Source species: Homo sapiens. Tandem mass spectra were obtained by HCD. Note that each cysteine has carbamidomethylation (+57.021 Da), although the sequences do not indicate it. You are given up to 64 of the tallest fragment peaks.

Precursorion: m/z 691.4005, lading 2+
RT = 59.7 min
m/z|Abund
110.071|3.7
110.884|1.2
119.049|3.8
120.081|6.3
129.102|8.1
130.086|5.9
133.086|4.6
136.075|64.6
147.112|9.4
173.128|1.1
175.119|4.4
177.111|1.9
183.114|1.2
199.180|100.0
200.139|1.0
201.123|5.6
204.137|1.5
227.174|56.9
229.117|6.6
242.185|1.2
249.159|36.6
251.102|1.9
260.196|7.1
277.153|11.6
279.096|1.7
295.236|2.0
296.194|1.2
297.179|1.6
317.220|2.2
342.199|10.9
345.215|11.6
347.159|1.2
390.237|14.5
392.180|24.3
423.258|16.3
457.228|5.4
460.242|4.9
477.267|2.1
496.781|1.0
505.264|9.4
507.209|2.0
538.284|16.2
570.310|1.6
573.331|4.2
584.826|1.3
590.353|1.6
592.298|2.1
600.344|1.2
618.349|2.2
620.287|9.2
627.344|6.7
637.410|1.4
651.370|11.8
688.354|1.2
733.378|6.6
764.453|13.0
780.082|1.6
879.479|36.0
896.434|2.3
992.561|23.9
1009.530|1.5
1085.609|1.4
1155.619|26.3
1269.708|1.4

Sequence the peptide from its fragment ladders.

A neutral mass of 1380.786 Da follows from the precursor at m/z 691.4005 with charge 2+.

The y series goes from the C-terminus, and its starting value is water plus a proton (19.018):
y1 147.112: +128.094 = K
y2 260.196: +113.084 = L/I
y3 423.258: +163.062 = Y
y4 538.284: +115.026 = D
y5 651.370: +113.086 = L/I
y6 764.453: +113.083 = L/I
y7 879.479: +115.026 = D
y8 992.561: +113.082 = L/I
y9 1155.619: +163.058 = Y
From the last y ion up to MH+: 226.17 = tentatively L/I + L/I

b ions: N-terminus first, starting mass one proton (1.007):
b2 227.174: +226.167 = tentatively L/I + L/I
b3 390.237: +163.063 = Y
b5 618.349: +228.112 = perhaps D + L/I, or E + V, or M + P (order unknown)

Putting the steps together: {226.167}YLDLLDYLK. This is not a full sequence. Read L as L or I.

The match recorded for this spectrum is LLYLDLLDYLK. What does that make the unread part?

- LL: calculated 226.168, observed 226.167
Whole peptide: calculated 1380.790 Da, measured 1380.786.

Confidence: firm, 99%
Fragment matches:
ion	m/z
y1-18	129.102
y1-17	130.086
Y immonium	136.075
y1	147.112
a2	199.180
internal LD-28	201.123
b2	227.174
internal LD	229.117
y2-18	242.185
internal LY-28	249.159
internal DY-28	251.102
y2	260.196
internal LY	277.153
internal DY	279.096
internal LDL	342.199
b3	390.237
internal YLD	392.180
y3	423.258
internal DLLD	457.228
y8^2	496.781
internal LYLD	505.264
y4	538.284
a5	590.353
b5	618.349
y5	651.370
y6	764.453
y7	879.479
y8	992.561
y9	1155.619